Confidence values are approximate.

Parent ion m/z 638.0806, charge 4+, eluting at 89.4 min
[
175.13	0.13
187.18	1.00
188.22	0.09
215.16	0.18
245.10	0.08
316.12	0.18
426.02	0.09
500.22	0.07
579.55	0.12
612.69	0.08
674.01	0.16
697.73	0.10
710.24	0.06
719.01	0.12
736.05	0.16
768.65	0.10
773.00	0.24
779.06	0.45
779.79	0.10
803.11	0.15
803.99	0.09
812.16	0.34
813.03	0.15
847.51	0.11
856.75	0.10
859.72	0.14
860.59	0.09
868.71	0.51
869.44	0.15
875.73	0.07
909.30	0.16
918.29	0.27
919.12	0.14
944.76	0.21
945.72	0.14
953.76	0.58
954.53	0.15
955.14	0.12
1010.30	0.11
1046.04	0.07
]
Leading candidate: TIEDAIAVLSVAEEAADRHPER(cit)R - 0.40; alternatively TIEDAIAVLSVAEEAADR(cit)HPERR - 0.20; alternatively TIEDAIAVLSVAEEAADRHPERR selected as M+1 - 0.05
Peaks accounted for (first sequence): y1 at 175.13 | a2 at 187.18 | b2 at 215.16 | a3 at 316.12 | y16+++ at 612.69 | y12-H2O++ at 710.24 | y21+++ at 779.06 | y14++ at 812.16 | y15++ at 868.71 | y16++ at 918.29 | y17++ at 953.76 | y19++ at 1046.04

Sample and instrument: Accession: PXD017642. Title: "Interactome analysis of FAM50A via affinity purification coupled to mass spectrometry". Taxon: Homo sapiens. The sample: strain: HEK-293T/17; material: cells, whole-cell extract; extract: streptavidin affinity purification, on-bead tryptic digest. Protease used: trypsin. Setup: Orbitrap Fusion, HCD. MS2 resolution: low (0.5 m/z tolerance).